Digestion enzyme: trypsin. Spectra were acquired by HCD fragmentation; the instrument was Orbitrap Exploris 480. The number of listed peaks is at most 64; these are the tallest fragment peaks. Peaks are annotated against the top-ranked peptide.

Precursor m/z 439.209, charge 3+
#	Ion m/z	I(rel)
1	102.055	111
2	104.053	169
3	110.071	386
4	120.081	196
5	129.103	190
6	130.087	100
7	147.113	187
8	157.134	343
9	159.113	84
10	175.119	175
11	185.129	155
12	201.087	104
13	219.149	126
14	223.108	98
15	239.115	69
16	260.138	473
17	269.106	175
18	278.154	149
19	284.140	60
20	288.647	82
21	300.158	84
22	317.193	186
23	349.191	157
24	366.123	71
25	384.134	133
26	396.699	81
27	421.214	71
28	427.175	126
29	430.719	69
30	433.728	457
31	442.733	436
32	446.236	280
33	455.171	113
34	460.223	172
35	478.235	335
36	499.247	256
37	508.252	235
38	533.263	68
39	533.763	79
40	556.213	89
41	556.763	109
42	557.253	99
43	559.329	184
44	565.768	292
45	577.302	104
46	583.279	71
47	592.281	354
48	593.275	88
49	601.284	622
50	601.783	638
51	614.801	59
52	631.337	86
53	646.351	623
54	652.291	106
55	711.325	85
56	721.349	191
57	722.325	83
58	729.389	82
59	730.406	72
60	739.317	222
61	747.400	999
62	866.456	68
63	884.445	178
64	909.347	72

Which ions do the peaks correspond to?
| m/z | ion |
|---|---|
| 102.06 | E immonium |
| 104.05 | M immonium |
| 129.10 | y1-H2O |
| 130.09 | y1-NH3 |
| 147.11 | y1 |
| 223.11 | a2 |
| 278.15 | y2 |
| 349.19 | y3 |
| 460.22 | y4-H2O |
| 478.24 | y4 |
| 533.26 | y10++ |
| 533.76 | y10++ 13C |
| 577.30 | y5 |
| 614.80 | y11++ |
| 652.29 | b6 |
| 711.33 | a7 |
| 721.35 | y7 |
| 739.32 | b7 |

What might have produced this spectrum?
* SYRGMGSVEAMK, probability 0.99
Probable co-eluting peptide: LADMHTSIEAAR, 3+, precursor 438.89. Ions: y1 175.12, b2 185.13, b3 300.16, y3 317.19, y4 446.24, y6 646.35, y7 747.40